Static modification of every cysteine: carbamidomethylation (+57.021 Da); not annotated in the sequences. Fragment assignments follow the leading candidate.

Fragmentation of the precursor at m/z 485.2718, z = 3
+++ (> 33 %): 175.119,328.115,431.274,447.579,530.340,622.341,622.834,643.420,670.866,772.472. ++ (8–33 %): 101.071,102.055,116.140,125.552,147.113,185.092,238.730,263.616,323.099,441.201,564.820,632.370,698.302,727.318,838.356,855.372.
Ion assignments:
175.119,y1
431.274,y3
530.340,y4
643.420,y5
772.472,y6
564.820,y9^2
622.341,y10^2
670.866,y11^2
447.579,y11^3
441.201,b4
328.115,int. PDD
698.302,int. PDDLQE
101.071,Imm-Q
102.055,Imm-E
Peptide matches:
1) LPDDLQELVQKR 99%
Mods: none | Elemental formula: C63H108N18O21 | Explained intensity: 70% | Cleavages seen: 9 of 11 | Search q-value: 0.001 | Observed mass: 1452.794 Da | Residues the ladder does not order: L5-Q6, Q10-K11

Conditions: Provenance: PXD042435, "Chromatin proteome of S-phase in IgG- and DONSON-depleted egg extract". The specimen is from Xenopus laevis. Sample conditions: material: egg extract replicating chromatin; fraction: band 04. The enzyme used for digestion was trypsin. Data were collected on Orbitrap Fusion Lumos.